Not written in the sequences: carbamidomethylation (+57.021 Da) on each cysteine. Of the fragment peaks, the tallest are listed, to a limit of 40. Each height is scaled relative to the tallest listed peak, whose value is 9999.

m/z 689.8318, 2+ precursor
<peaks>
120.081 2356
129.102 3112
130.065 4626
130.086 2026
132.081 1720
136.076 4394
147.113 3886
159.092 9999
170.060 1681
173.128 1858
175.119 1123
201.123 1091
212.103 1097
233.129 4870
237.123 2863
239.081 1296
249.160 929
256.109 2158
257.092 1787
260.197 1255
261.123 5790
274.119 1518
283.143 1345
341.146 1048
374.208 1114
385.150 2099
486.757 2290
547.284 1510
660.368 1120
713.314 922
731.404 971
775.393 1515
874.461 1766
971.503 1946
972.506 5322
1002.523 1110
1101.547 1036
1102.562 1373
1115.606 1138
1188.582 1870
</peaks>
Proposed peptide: EM[Oxidation]EELDTLNIR (prob. 60%); else M[Oxidation]VEEVDGRATQK (prob. 5%)
The fragments do not clearly separate these candidates.
Assigned peaks (top candidate):
175.119 y1
731.404 y6
1102.562 y9

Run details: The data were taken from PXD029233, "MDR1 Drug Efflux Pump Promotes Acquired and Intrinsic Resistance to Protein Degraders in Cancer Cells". This one is from Homo sapiens. Experimental condition: strain: SUM159; material: cancer cells; resistance: MZ1-resistant; extract: total proteome. Enzymatic digestion was performed using trypsin. These are HCD spectra.